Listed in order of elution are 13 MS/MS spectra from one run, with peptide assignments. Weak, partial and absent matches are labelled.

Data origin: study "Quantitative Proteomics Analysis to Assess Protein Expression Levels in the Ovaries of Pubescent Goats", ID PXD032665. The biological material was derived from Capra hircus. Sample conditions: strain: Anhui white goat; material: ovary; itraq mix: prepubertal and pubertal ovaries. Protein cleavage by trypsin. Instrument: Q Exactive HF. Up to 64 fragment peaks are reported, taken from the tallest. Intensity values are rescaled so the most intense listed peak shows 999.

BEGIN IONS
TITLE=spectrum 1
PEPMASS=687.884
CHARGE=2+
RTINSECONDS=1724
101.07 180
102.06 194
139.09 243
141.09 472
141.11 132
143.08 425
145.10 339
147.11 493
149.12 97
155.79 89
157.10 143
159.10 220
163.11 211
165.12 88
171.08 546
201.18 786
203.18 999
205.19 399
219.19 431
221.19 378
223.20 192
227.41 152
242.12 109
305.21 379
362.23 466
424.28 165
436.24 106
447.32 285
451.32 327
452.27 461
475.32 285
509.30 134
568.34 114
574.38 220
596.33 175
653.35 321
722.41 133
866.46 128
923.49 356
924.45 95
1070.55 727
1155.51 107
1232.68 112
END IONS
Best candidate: [iTRAQ8plex]-FGSGPC[Propionamide]K[iTRAQ8plex], probability 60%
Identified fragments:
452.27 b1
305.21 whole tag
923.49 y6
451.32 y1
653.35 b4
596.33 b3
424.28 a1
509.30 b2
722.41 y3
866.46 y5
568.34 a3
924.45 b6

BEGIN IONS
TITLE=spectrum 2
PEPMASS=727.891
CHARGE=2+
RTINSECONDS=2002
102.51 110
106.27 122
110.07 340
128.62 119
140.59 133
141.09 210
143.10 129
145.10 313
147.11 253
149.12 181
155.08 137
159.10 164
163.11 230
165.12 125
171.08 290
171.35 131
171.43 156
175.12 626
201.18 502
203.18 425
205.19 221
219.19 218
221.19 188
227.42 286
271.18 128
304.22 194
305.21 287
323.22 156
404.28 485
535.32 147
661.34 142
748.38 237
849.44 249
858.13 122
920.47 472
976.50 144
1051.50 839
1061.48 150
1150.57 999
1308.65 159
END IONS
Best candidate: [iTRAQ8plex]-VMATSGC[Propionamide]AAIR, probability 70%
Identified fragments:
1051.50 y10
175.12 y1
404.28 b1
920.47 y9
305.21 whole tag
849.44 y8
748.38 y7
535.32 b2
661.34 y6
271.18 y2-NH3

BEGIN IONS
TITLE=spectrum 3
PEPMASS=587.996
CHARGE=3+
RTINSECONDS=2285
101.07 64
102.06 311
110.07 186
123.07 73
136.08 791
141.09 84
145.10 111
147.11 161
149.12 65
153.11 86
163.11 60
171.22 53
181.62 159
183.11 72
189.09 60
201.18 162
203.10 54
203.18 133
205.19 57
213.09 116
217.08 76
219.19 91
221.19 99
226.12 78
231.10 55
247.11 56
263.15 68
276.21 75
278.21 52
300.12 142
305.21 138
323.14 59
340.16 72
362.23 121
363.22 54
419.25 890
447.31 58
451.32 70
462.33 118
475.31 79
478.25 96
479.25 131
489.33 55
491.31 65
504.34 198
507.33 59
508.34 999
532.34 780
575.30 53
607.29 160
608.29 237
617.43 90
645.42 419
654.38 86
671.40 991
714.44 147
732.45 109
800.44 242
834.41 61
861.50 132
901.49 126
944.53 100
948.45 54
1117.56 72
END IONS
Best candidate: no peptide assigned

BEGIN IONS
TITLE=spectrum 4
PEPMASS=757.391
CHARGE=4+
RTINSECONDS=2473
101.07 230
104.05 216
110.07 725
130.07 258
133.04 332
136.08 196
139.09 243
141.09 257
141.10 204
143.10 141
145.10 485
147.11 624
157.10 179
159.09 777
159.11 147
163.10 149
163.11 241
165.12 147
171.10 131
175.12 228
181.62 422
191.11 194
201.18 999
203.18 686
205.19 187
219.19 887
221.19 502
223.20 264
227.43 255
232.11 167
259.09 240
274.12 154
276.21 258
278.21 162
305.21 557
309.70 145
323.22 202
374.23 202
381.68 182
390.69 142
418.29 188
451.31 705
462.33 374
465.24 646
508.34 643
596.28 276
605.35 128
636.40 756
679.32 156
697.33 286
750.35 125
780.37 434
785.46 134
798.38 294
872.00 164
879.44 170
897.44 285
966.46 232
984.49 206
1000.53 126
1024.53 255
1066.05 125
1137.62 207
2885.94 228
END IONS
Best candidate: none found

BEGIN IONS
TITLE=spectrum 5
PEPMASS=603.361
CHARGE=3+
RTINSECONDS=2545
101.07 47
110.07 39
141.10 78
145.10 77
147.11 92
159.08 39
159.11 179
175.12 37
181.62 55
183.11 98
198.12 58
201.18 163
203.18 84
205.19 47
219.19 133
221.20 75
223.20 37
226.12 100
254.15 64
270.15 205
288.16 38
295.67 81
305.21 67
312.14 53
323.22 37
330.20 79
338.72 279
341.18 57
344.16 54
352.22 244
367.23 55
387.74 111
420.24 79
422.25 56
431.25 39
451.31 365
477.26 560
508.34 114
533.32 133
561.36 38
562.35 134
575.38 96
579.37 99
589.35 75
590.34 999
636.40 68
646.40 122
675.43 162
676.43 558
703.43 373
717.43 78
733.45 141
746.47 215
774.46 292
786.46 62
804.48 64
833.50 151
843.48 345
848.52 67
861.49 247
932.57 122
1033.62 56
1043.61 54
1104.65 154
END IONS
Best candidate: [iTRAQ8plex]-D[Carbamidomethyl]LLASVTAPQK[iTRAQ8plex], probability 75%
Identified fragments:
590.34 b2
477.26 b1
676.43 y3
703.43 b3
451.31 y1
843.48 b5-H2O
774.46 b4
338.72 y3 2+
861.49 b5
746.47 a4
270.15 int(TAP)
675.43 a3
833.50 a5
562.35 a2
226.12 int(PQ)
579.37 y2
330.20 y3-NH3 2+
305.21 whole tag
198.12 int(PQ-CO)
1043.61 b7-H2O
101.07 immonium Q
159.08 int(AS)
288.16 int(SVT)
561.36 y2-H2O

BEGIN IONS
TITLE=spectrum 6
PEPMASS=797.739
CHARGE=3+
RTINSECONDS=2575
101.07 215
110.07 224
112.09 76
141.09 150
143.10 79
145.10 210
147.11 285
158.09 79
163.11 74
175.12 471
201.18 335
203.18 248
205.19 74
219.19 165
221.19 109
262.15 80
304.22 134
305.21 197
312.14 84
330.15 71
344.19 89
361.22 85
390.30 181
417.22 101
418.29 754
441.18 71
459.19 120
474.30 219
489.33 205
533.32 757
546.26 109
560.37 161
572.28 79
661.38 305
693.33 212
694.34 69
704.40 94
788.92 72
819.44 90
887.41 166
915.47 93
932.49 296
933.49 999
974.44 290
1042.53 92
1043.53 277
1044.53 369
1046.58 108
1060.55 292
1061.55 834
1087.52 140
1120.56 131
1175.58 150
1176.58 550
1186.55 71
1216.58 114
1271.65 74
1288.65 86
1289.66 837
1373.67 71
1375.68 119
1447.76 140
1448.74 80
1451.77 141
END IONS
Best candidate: [iTRAQ8plex]-LAASGDGGLQELSGHFENQR via the M+1 peak, probability 99%
Modified residues: an iTRAQ 8-plex tag on the N-terminus | Elemental formula: C94[13C]7H160N31[15N]O35 | Bonds covered: 15 of 19 | Residues whose order the peaks leave open: S4-D6, G14-H15
Identified fragments:
933.49 b8
418.29 b1
175.12 y1
1044.53 b18 2+
974.44 y8
110.07 immonium H
101.07 immonium Q
693.33 y5
489.33 b2
390.30 a1
887.41 y7
560.37 b3
1087.52 y9
1216.58 y10
546.26 y4
1046.58 b9
417.22 y3
915.47 b8-H2O
819.44 b6
158.09 y1-NH3
112.09 immonium R-NH3

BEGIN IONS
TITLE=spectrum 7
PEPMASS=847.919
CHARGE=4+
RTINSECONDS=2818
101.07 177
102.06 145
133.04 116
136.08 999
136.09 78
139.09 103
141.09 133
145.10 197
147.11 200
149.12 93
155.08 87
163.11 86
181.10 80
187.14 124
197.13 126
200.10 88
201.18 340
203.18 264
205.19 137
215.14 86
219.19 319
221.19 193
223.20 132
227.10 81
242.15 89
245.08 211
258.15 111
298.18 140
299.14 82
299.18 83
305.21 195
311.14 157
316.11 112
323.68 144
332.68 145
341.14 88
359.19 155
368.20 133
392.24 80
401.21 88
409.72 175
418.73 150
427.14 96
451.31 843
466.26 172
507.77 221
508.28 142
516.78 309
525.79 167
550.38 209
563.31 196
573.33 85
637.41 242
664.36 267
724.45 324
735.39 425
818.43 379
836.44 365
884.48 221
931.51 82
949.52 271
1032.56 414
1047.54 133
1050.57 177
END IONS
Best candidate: [iTRAQ8plex]-SGNTATLTISGLQAEDEADYYC[Carbamidomethyl]SSPK[iTRAQ8plex] via the M+2 peak, probability 90%
Modified residues: an iTRAQ 8-plex tag on the N-terminus, carbamidomethylation on C22 and an iTRAQ 8-plex tag on K26 | Elemental formula: C130[13C]14H228N36[15N]2O53S | Bonds covered: 8 of 25 | Organism: Capra hircus | Residues whose order the peaks leave open: G2-N3, I9-P25
Identified fragments:
136.08 immonium Y
451.31 y1
735.39 b5
1032.56 b8-H2O
818.43 b6-H2O
836.44 b6
949.52 b7
664.36 b4
563.31 b3
1050.57 b8
101.07 immonium Q
359.19 int(TISG)
102.06 immonium E
133.04 immonium C(cam)
316.11 int(AED)
258.15 int(ISG)
931.51 b7-H2O
392.24 b1

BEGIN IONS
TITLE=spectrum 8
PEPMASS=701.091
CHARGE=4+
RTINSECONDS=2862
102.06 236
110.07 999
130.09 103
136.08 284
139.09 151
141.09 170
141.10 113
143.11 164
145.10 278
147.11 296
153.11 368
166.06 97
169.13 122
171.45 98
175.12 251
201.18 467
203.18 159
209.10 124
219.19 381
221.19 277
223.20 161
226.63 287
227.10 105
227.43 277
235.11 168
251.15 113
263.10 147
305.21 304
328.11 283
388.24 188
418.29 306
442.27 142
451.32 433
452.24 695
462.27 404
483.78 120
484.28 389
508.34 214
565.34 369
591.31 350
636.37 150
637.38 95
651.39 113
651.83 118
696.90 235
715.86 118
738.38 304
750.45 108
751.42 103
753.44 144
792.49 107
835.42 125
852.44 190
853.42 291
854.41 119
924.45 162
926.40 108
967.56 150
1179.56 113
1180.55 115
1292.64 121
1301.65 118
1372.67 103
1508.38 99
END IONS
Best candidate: [iTRAQ8plex]-M[Oxidation]IATDPDDIHAYNVADFESLSR via the M+1 peak, probability 90%
Modified residues: an iTRAQ 8-plex tag on the N-terminus and oxidation on M1 | Elemental formula: C114[13C]7H186N31[15N]O42S | Bonds covered: 10 of 21 | Residues whose order the peaks leave open: I2-A3, T4-D5, P6-D8, H10-V14, A15-D16, S19-S21
Identified fragments:
110.07 immonium H
452.24 b1
462.27 y4
591.31 y5
738.38 y6
136.08 immonium Y
328.11 int(DPD)
175.12 y1
102.06 immonium E
852.44 b5
924.45 y8
636.37 b3
1292.64 b9
1179.56 b8

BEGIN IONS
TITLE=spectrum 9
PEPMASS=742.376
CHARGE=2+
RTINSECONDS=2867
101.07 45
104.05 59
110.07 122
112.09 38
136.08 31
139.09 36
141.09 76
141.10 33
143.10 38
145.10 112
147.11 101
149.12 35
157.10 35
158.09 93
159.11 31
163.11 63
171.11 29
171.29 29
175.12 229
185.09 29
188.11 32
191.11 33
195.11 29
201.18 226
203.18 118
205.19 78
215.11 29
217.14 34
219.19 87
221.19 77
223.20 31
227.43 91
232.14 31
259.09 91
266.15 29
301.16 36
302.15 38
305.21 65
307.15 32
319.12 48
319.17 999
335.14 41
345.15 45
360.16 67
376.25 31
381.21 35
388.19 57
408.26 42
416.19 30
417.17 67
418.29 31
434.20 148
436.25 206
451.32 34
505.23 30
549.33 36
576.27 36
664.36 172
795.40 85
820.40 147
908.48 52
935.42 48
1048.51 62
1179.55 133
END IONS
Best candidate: [iTRAQ8plex]-MIDMLAAN[Deamidated]SGR, probability 99%
Modified residues: an iTRAQ 8-plex tag on the N-terminus and deamidation on N8 | Elemental formula: C54[13C]7H106N17[15N]O20S2 | Bonds covered: 10 of 10 | Organism: Capra hircus | Residues whose order the peaks leave open: none
Identified fragments:
319.17 y3
175.12 y1
436.25 b1
664.36 b3
434.20 y4
820.40 y8
158.09 y1-NH3
795.40 b4
360.16 int(IDM)
417.17 y4-NH3
305.21 whole tag
1048.51 y10
104.05 immonium M
908.48 b5
935.42 y9
408.26 a1
112.09 immonium R-NH3
302.15 y3-NH3
576.27 y6
301.16 y3-H2O
549.33 b2
232.14 y2
505.23 y5
416.19 y4-H2O
215.11 y2-NH3

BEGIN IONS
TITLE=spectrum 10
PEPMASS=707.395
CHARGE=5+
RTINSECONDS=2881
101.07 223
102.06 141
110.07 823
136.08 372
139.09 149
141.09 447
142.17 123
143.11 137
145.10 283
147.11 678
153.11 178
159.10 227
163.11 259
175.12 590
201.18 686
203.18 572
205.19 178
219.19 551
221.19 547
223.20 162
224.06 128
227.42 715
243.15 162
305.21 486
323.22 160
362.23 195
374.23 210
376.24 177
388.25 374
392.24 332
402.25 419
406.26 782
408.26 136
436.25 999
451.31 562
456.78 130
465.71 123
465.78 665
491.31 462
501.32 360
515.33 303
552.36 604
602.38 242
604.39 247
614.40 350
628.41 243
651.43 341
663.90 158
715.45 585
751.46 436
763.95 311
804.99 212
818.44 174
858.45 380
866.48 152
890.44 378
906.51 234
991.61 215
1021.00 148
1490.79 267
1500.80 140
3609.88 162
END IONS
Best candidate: [iTRAQ8plex]-SVLM[Oxidation]QENRPTSTDILDLK[iTRAQ8plex]DHIVNIR via the M+1 peak, probability 75% or [iTRAQ8plex]-SVLMQENRP[Oxidation]TSTDILDLK[iTRAQ8plex]DHIVNIR via the M+1 peak, probability 10%
Organism: Capra hircus
Identified fragments (top candidate):
110.07 immonium H
175.12 y1
491.31 b2
751.46 y6
402.25 y3
890.44 b13 2+
501.32 y4
614.40 y5
392.24 b1
763.95 y10 2+
604.39 b3
101.07 immonium Q
376.24 y6 2+
866.48 y7
102.06 immonium E

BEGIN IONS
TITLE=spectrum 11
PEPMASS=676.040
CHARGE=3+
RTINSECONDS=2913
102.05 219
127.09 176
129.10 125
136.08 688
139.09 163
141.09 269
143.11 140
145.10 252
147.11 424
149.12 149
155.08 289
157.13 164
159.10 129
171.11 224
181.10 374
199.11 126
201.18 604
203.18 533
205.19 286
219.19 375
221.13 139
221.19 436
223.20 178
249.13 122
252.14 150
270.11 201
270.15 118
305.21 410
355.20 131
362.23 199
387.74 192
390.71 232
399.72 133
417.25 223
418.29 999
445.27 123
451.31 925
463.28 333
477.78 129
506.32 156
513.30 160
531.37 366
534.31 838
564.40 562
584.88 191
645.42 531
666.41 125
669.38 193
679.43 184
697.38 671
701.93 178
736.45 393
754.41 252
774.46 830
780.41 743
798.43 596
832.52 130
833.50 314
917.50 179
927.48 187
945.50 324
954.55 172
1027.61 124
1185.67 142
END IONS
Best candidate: [iTRAQ8plex]-GTAYTFFTPGN[Deamidated]LK[iTRAQ8plex], probability 99%
Modified residues: an iTRAQ 8-plex tag on the N-terminus, deamidation on N11 and an iTRAQ 8-plex tag on K13 | Elemental formula: C81[13C]14H144N20[15N]2O26 | Bonds covered: 11 of 12 | Organism: Capra hircus | Residues whose order the peaks leave open: F7-T8
Identified fragments:
451.31 y1
534.31 b3
780.41 b5-H2O
136.08 immonium Y
697.38 b4
798.43 b5
564.40 y2
305.21 whole tag
736.45 y4
463.28 b2
945.50 b6
833.50 y5
417.25 y5 2+
270.11 int(PGN[Deamidated])
362.23 b1
669.38 a4
927.48 b6-H2O
679.43 y3
917.50 y6-NH3
506.32 a3
445.27 b2-H2O

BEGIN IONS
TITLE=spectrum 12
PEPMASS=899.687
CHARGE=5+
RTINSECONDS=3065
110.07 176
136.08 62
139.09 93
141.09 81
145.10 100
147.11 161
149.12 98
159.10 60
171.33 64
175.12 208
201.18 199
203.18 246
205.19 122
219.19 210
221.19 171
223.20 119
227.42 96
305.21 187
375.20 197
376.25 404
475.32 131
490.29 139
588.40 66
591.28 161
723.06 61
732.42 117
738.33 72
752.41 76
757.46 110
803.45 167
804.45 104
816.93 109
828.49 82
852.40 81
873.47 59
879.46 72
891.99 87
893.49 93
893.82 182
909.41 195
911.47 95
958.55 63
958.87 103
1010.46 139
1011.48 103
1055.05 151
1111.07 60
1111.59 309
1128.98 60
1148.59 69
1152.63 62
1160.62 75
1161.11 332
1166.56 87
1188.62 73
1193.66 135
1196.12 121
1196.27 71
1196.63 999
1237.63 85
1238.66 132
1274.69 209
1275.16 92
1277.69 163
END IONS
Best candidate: [iTRAQ8plex]-ANLEAFAVDK[iTRAQ8plex]DITITNDK[iTRAQ8plex]PAATIGVTGNFTDAER via the M+3 peak, probability 75% or [iTRAQ8plex]-ANLEAFAVDK[iTRAQ8plex]DITITN[Deamidated]DK[iTRAQ8plex]PAATIGVTGNFTDAER via the M+2 peak, probability 15%
Identified fragments (top candidate):
376.25 b1
175.12 y1
375.20 y3
909.41 y8
803.45 b5
591.28 y5
490.29 b2
1010.46 y9
732.42 b4
1166.56 y11
891.99 b11 2+
852.40 y7
738.33 y6
723.06 y18 3+

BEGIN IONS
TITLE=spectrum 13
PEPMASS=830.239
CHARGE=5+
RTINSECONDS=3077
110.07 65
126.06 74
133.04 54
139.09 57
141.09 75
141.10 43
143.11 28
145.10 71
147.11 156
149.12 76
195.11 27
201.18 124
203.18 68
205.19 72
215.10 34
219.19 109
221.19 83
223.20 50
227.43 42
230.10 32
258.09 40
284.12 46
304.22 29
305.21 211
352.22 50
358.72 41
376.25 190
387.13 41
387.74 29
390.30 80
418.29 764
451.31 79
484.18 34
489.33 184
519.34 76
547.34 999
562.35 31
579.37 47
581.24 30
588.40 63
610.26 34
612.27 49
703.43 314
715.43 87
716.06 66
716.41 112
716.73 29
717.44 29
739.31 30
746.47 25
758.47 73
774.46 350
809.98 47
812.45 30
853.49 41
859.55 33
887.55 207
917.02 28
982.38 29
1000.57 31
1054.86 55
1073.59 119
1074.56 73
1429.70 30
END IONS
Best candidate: [iTRAQ8plex]-AIVDALPPPC[Carbamidomethyl]ESAC[Carbamidomethyl]TIPTDVDK[iTRAQ8plex]WFHHQK[iTRAQ8plex] via the M+2 peak, probability 99%
Modified residues: an iTRAQ 8-plex tag on the N-terminus, carbamidomethylation on C10, carbamidomethylation on C14, an iTRAQ 8-plex tag on K22 and an iTRAQ 8-plex tag on K28 | Elemental formula: C165[13C]21H290N47[15N]3O52S2 | Bonds covered: 13 of 27 | Organism: Capra hircus | Residues whose order the peaks leave open: P7-I16, P17-D19, V20-D21, K22-F24
Identified fragments:
774.46 b5
703.43 b4
887.55 b6
376.25 b1
489.33 b2
451.31 y1
716.06 y12 3+
110.07 immonium H
588.40 b3
133.04 immonium C(cam)
809.98 y7 2+
579.37 y2
358.72 y3 2+
387.13 int(PC[Carbamidomethyl]E)
853.49 y4
484.18 int(PPC[Carbamidomethyl]E)
859.55 a6
562.35 y2-NH3
581.24 int(PPPC[Carbamidomethyl]E)
917.02 y9 2+
746.47 a5